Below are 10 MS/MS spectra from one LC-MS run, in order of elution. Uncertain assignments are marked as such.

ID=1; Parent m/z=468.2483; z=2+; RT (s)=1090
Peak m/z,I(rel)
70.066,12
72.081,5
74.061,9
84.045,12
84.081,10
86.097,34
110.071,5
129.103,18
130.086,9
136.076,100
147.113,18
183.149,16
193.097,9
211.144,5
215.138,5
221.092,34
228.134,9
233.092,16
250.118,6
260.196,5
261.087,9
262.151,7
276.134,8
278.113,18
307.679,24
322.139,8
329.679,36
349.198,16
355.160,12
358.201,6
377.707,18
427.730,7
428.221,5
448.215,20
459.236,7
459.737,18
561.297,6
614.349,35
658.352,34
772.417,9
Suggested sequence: YGTPEQLK (weak)
Marked peaks: 136.076 = imm Y, 614.349 = y5, 221.092 = b2, 86.097 = imm L/I, 307.679 = y5^2, 147.113 = y1, 377.707 = y7-H2O^2, 129.103 = y1-H2O, 349.198 = y6-H2O^2, 84.045 = imm E-H2O, 355.160 = PEQ internal, 70.066 = imm P, 84.081 = imm K-NH3, 74.061 = imm T, 772.417 = y7, 130.086 = y1-NH3, 193.097 = a2, 322.139 = b3, 459.236 = parent-H2O^2, 358.201 = y6^2, 260.196 = y2

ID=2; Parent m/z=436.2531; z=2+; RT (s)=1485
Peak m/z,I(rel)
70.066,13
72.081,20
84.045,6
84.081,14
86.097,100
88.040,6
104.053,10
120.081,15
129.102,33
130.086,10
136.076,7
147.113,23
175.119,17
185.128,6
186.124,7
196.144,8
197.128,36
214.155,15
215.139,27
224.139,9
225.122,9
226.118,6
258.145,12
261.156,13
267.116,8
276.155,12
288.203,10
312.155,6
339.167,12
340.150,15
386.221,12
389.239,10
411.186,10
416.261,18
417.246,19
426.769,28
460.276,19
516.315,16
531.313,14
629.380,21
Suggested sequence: QIDVQLR (weak) / AAAAAVGGGVK (very weak)
Marked peaks, assuming the first: 86.097 = imm L/I, 72.081 = imm V, 416.261 = y3, 175.119 = y1, 340.150 = b3-NH3, 214.155 = a2, 339.167 = b3-H2O, 288.203 = y2, 225.122 = b2-NH3, 224.139 = b2-H2O, 84.045 = imm Q-NH3, 88.040 = imm D

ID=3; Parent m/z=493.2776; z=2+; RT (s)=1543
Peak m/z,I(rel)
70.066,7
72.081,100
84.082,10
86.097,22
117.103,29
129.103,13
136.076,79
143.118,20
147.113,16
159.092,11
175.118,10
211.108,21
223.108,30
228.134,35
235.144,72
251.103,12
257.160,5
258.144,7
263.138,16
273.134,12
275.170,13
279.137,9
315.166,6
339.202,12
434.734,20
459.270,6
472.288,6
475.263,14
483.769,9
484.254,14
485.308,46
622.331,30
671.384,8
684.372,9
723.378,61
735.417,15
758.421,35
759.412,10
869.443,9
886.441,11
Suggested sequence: VQSWPIQK (strong)
Marked peaks: 72.081 = imm V, 485.308 = y4, 228.134 = b2, 758.421 = y6, 86.097 = imm L/I, 211.108 = b2-NH3, 434.734 = y7-H2O^2, 147.113 = y1, 484.254 = SWPI internal, 275.170 = y2, 129.103 = y1-H2O, 339.202 = PIQ internal, 159.092 = imm W, 84.082 = imm K-NH3, 869.443 = y7-NH3, 671.384 = y5, 258.144 = y2-NH3, 70.066 = imm P, 315.166 = b3, 257.160 = y2-H2O

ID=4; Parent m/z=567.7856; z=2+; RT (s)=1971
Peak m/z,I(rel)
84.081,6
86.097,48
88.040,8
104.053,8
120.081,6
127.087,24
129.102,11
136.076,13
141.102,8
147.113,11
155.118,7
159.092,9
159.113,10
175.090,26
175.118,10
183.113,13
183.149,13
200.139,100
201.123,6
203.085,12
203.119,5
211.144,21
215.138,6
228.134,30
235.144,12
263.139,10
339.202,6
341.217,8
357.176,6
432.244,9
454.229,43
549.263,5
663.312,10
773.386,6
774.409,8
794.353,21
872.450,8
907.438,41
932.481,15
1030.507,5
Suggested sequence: NILMNC(+57.02)ELK (strong)
Marked peaks: 200.139 = a2, 86.097 = imm L/I, 907.438 = y7, 228.134 = b2, 794.353 = y6, 147.113 = y1, 129.102 = y1-H2O, 663.312 = y5, 341.217 = b3, 104.053 = imm M, 84.081 = imm K-NH3

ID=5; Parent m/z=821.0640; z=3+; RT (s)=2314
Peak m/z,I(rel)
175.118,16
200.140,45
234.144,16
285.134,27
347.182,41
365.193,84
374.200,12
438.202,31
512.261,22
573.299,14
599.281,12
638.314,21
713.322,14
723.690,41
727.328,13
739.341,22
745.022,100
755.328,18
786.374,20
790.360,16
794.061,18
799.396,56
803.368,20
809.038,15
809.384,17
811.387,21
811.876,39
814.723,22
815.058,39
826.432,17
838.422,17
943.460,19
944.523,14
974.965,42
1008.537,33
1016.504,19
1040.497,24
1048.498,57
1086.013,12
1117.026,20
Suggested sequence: unknown

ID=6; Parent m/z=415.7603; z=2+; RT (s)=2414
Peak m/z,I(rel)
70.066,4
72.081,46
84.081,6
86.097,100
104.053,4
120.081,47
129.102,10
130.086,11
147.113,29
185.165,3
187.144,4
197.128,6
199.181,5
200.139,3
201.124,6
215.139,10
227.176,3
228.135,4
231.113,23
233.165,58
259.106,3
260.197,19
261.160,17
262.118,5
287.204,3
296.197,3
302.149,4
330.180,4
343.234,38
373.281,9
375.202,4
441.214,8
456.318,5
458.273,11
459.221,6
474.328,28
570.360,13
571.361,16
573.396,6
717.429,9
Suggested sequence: LFNIPVK (moderate)
Marked peaks: 86.097 = imm L/I, 233.165 = a2, 120.081 = imm F, 72.081 = imm V, 343.234 = y3, 147.113 = y1, 261.160 = b2, 570.360 = y5, 130.086 = y1-NH3, 129.102 = y1-H2O, 717.429 = y6, 197.128 = PV internal, 84.081 = imm K-NH3, 456.318 = y4, 262.118 = FN internal, 70.066 = imm P, 375.202 = b3, 228.135 = NI internal, 200.139 = NI-CO internal

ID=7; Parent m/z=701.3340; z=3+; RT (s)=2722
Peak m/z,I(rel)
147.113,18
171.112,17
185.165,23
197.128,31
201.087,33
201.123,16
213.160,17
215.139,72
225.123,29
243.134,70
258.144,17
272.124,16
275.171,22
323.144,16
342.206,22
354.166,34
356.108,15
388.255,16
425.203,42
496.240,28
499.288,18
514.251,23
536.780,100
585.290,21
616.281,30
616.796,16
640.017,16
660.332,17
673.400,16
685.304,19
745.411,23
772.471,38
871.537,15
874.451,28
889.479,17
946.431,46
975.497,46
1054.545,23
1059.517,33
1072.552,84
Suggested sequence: unidentified

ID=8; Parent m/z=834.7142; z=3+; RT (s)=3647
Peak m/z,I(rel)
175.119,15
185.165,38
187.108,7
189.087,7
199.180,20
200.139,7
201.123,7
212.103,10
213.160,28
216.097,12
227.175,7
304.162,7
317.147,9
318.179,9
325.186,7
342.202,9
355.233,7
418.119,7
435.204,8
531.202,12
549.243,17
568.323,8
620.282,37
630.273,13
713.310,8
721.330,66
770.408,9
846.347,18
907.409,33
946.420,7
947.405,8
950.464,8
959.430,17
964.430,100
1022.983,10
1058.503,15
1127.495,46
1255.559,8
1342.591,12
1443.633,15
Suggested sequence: unassigned

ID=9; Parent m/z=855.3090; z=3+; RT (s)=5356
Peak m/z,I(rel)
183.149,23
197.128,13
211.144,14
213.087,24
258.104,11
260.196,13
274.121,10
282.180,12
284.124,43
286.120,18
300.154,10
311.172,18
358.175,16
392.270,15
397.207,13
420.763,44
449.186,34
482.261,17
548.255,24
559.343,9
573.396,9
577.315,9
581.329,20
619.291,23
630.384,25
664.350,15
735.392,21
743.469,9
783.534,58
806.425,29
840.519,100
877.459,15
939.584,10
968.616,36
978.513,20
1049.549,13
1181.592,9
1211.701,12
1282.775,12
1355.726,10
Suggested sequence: no reliable match

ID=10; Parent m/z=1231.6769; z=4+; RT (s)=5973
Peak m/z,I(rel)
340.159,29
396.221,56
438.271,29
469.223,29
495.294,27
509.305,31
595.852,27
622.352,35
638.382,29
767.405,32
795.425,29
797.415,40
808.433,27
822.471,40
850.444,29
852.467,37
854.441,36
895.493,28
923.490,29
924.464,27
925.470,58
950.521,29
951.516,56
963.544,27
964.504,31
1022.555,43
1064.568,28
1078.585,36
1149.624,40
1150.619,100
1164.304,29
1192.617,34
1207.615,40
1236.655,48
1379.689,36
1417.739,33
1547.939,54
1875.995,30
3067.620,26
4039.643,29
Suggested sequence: none found

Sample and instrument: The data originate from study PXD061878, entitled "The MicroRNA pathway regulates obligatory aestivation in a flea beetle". Source species: Psylliodes chrysocephalus. Sample conditions: material: whole body, adult females (pool of 4). Digestion enzyme: trypsin. Instrument: Q Exactive (fragmentation by HCD).